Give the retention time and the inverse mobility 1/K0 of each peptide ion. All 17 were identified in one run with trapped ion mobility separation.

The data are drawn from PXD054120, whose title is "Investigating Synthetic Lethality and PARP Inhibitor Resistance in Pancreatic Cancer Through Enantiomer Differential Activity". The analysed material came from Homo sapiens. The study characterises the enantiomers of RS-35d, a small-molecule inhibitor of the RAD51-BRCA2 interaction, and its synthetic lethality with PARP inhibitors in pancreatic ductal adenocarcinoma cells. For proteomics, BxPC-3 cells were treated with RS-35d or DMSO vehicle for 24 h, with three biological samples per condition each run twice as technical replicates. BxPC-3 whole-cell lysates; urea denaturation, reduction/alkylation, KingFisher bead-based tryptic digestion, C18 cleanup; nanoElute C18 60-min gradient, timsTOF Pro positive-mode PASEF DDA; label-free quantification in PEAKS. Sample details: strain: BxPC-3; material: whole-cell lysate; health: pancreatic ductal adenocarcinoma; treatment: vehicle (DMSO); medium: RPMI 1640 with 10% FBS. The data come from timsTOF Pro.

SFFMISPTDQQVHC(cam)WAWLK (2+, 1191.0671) RT 48.8 min; 1/K0 = 1.258
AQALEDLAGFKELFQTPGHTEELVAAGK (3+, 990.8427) RT 46.6 min; 1/K0 = 1.163
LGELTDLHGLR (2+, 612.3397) RT 29.7 min; 1/K0 = 0.917
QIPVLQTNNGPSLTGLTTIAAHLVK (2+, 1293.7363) RT 51.9 min; 1/K0 = 1.324
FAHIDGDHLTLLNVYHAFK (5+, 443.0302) RT 39.5 min; 1/K0 = 0.800
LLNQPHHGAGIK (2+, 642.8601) RT 12.2 min; 1/K0 = 0.923
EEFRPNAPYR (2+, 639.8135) RT 18.7 min; 1/K0 = 0.893
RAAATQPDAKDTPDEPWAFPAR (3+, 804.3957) RT 27.9 min; 1/K0 = 0.893
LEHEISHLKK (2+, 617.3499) RT 11.0 min; 1/K0 = 0.906
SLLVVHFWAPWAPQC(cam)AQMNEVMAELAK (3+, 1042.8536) RT 58.2 min; 1/K0 = 1.037
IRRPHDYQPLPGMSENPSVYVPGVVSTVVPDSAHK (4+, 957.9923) RT 38.2 min; 1/K0 = 1.036
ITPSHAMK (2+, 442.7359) RT 9.1 min; 1/K0 = 0.788
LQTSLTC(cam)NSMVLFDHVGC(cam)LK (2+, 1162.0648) RT 42.4 min; 1/K0 = 1.246
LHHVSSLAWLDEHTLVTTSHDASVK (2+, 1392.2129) RT 31.5 min; 1/K0 = 1.382
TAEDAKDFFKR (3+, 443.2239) RT 19.6 min; 1/K0 = 0.732
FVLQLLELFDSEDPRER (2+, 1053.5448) RT 57.7 min; 1/K0 = 1.233
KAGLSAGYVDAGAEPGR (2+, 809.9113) RT 20.8 min; 1/K0 = 1.014